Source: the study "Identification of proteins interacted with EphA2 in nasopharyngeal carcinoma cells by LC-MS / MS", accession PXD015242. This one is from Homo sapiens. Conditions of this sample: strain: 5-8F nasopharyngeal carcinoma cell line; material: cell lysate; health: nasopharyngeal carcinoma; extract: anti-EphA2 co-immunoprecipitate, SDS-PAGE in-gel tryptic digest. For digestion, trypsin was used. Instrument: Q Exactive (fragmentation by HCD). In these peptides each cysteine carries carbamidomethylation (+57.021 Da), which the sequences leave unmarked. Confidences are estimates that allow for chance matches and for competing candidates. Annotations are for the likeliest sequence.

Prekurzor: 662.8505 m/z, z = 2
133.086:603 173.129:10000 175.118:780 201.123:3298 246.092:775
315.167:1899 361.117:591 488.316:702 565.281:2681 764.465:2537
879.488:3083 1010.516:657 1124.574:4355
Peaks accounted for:
173.129,a2
175.118,y1
201.123,b2
246.092,internal NM
315.167,b3
361.117,internal NMD
488.316,y4
764.465,y6
879.488,y7
1124.574,y9
Sequence: TVNMDYLSLLR (very strong, 99%)
Mods: none
Molecular formula: C58H97N15O18S
Monoisotopic mass: 1323.6857 Da
Mass error: +0.6 ppm
Explained intensity: 88%
Bonds covered: 6 of 10
Taxon: Homo sapiens
Measured neutral mass: 1323.686 Da